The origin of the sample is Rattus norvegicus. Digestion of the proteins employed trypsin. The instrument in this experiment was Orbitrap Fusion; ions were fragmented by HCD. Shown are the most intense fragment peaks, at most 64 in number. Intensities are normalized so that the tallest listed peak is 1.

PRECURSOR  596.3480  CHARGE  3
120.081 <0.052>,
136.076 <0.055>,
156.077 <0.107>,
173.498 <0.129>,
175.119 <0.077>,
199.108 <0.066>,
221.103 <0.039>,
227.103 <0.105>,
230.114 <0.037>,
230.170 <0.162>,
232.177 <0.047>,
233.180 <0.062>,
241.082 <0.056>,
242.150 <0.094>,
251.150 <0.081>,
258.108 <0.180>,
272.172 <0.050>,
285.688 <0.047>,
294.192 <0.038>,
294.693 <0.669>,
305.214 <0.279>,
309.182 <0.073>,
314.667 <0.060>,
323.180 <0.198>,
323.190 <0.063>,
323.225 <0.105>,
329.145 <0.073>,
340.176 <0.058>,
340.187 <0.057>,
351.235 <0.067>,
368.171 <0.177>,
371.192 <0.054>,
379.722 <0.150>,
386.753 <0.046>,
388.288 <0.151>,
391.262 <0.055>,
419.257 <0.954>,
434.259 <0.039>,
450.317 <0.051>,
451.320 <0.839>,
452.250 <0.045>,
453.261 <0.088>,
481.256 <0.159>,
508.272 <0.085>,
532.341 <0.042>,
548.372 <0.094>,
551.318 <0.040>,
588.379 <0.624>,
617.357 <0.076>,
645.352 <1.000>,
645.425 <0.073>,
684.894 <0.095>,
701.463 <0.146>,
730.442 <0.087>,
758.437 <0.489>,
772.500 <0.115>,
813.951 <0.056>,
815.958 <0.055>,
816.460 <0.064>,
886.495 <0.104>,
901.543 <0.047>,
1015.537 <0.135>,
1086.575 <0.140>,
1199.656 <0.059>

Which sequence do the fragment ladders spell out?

Precursor neutral mass is 1786.022 Da (m/z 596.3480, charge state 3+).

y series from the C-terminal end, starting value H2O + H+ (19.018):
y1 451.320: +432.302 = K(+304.21)
y2 588.379: +137.059 = H
y3 701.463: +113.084 = L/I
y4 772.500: +71.037 = A
y5 901.543: +129.043 = E
Delta mass, final y ion to intact peptide (MH+): 885.49 = an unassigned stretch

b series (read from the N-terminus; start 1.007, a proton):
b1 419.257: +418.250 = N with the terminal +304.21
b3 645.352: +226.095 = maybe E + P; order not shown
b4 758.437: +113.085 = L/I
b5 886.495: +128.058 = Q
b6 1015.537: +129.042 = E
b7 1086.575: +71.038 = A
b8 1199.656: +113.081 = L/I
Final b -> MH+ less water: 569.36 = maybe H + K(+304.21); order not shown

Result: [TMTpro]-N<gap 226.095>LQEALHK[TMTpro], incomplete where a mass is shown. I and L are not distinguished.

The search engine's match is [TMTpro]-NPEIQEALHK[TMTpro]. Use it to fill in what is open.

226.095 Da is PE, whose residues add up to 226.095.
The whole peptide comes to 1786.023 Da, against 1786.022 measured.

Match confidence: firm, 99%
Identified fragments:
y1	451.320
y2	588.379
y2²⁺	294.693
y3	701.463
y3²⁺	351.235
y4	772.500
y4²⁺	386.753
y5	901.543
y9²⁺	684.894
b1	419.257
b3	645.352
b4	758.437
b5	886.495
b6	1015.537
b7	1086.575
b8	1199.656
a1	391.262
a3	617.357
a4	730.442
internal PE-CO	199.108
internal PE	227.103
internal QE-CO	230.114
internal IQ	242.150
internal LH	251.150
internal QE	258.108
internal QEA	329.145
internal PEI	340.187
internal EIQ	371.192
whole tag	305.214